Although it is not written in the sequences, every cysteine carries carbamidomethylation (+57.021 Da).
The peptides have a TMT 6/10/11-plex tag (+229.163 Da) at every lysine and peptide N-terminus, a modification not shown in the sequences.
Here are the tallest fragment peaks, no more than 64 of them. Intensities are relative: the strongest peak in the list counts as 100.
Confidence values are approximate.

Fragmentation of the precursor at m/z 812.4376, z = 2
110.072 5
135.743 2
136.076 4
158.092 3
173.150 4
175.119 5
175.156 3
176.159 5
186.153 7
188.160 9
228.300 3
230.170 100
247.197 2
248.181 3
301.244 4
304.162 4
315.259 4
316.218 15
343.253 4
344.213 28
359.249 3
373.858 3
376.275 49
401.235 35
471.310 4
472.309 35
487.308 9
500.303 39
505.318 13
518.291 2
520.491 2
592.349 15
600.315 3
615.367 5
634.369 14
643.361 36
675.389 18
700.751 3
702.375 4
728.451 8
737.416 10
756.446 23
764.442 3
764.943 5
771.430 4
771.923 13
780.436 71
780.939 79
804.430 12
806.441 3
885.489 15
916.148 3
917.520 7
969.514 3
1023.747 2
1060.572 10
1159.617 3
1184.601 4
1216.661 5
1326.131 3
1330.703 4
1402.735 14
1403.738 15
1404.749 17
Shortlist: {"NGVE(+14.02)IEM(+15.99)SEK": 0.90}
Mods: methylation on E4 and oxidation on M7 | Calculated mass: 1622.8591 Da | Error: +0.9 ppm | Matched intensity: 75% | Protein match: Titin (Ttn, A2ASS6)
Matched peaks:
230.170: tag ion
780.939: prec-CH4SO++ iso1
780.436: prec-CH4SO++
376.275: y1+
500.303: b3+
643.361: b4+
472.309: a3+
401.235: b2+
344.213: b1+
756.446: b5+
675.389: y4-CH4SO+
316.218: a1+
885.489: b6+
592.349: y3+
505.318: y2+
804.430: y5-CH4SO+
1060.572: y7-CH4SO+
487.308: y2-H2O+
728.451: a5+
917.520: y6-CH4SO+
615.367: a4+
1216.661: y9-CH4SO+
1184.601: b9-CH4SO+
359.249: y1-NH3+

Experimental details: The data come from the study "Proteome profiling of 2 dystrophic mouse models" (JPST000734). Sample: Mus musculus. The peptides result from digestion with trypsin. The fragmentation method was HCD, and the measurements were made on Q Exactive.